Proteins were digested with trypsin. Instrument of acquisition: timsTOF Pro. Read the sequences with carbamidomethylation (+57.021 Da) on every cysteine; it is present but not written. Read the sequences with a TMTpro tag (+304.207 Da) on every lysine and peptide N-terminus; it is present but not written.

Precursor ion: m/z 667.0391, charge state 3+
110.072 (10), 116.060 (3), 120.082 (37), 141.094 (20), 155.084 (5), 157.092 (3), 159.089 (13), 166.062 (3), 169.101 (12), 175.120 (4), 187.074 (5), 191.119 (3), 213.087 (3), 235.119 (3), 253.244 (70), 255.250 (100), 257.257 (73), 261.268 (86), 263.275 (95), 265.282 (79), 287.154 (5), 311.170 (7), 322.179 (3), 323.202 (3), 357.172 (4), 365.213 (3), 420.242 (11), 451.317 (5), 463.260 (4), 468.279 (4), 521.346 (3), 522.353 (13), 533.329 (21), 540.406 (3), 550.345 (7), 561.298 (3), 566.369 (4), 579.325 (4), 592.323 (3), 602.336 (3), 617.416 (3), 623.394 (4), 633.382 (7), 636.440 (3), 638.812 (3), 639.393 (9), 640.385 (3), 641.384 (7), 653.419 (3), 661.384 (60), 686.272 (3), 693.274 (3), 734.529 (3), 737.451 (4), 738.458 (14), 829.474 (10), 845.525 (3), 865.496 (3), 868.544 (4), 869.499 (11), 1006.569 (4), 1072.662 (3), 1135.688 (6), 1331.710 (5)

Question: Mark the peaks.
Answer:
* 120.082 = imm(F)
* 420.242 = b1
* 451.317 = y1
* 522.353 = y2
* 533.329 = b2
* 661.384 = b3
* 829.474 = b5
* 865.496 = y5

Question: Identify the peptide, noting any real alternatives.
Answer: DLQPAFSADDIAK (secure, 98%)

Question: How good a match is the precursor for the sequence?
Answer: The theoretical m/z is 667.0379, which gives an error of +1.8 ppm.

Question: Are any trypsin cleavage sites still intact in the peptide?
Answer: No missed sites.